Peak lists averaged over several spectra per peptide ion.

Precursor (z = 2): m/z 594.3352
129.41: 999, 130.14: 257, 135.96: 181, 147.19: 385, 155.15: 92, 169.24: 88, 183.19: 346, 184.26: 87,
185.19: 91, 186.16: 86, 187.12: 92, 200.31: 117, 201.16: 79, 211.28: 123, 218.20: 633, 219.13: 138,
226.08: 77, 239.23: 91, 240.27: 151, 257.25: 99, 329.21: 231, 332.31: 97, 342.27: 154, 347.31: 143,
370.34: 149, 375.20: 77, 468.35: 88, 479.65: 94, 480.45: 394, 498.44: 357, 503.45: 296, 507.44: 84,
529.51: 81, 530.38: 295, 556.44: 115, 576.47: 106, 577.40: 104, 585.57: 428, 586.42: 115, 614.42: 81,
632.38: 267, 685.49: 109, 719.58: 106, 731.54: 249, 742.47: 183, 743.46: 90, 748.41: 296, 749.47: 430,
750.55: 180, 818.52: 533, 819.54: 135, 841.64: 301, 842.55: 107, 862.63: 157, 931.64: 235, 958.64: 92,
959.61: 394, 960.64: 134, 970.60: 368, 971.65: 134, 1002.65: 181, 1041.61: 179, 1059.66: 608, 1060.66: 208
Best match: KGALSVEGVEAK (secure, 99%)
Mods: none
Molecular formula: C51H90N14O18
Matched intensity: 56%
Bonds covered: 11 of 11
Order taken from the database: none
Peak labels: 130.14 (y1-NH3), 147.19 (y1), 169.24 (b2-NH3), 186.16 (b2), 200.31 (y2-H2O), 218.20 (y2), 239.23 (b3-H2O), 240.27 (b3-NH3), 257.25 (b3), 342.27 (a4), 347.31 (y3), 370.34 (b4), 503.45 (y5), 530.38 (y11++), 556.44 (b6), 585.57 (p-H2O++), 614.42 (y6-H2O), 632.38 (y6), 685.49 (b7), 731.54 (y7), 742.47 (b8), 743.46 (b8 M+1), 818.52 (y8), 819.54 (y8 M+1), 841.64 (b9), 842.55 (b9 M+1), 931.64 (y9), 970.60 (b10), 971.65 (b10 M+1), 1002.65 (y10), 1041.61 (b11), 1059.66 (y11), 1060.66 (y11 M+1)

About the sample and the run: Sample organism: Zea mays. Fragmentation was carried out by HCD. Low-resolution MS/MS; allow 0.5 m/z on fragment masses.